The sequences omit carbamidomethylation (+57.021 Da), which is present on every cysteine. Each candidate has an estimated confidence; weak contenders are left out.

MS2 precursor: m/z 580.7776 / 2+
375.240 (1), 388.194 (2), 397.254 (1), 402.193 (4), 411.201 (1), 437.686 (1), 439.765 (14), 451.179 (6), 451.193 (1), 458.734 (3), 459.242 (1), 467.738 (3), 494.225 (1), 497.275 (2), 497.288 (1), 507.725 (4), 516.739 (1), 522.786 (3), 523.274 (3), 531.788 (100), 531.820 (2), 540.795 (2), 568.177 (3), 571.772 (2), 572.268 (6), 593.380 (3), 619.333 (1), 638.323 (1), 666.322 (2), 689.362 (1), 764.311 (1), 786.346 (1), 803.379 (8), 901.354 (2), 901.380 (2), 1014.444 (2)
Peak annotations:
375.240	y6++
397.254	y3
402.193	b7-H3PO4++
439.765	y7++
451.179	b7++
458.734	b8-H3PO4++
497.275	y8++
507.725	b8++
531.788	prec-H3PO4++
568.177	b4
571.772	prec-H2O++
572.268	prec-NH3++
593.380	y5
666.322	b6-H3PO4
764.311	b6
803.379	b7-H3PO4
901.354	b7
1014.444	b8
Peptide call: S(ph)DERPVHIK
ID confidence: 99%
Chemical formula: C46H78N15O18P
Bonds covered: 7 of 8
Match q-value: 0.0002
Protein match: E3 ubiquitin-protein ligase TRIM33 (TRIM33, Q9UPN9)
Taxon: Homo sapiens
Neutral mass: 1159.541 Da
Residues the ladder does not order: P5-V6

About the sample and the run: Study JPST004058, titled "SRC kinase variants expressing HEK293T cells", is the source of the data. Material from Homo sapiens was analysed. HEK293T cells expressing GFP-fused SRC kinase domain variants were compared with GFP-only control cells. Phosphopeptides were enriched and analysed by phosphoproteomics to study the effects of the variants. Sample conditions: strain: HEK293T; material: cell lysate; extract: TiO2 phosphopeptide enrichment. The digestion used trypsin.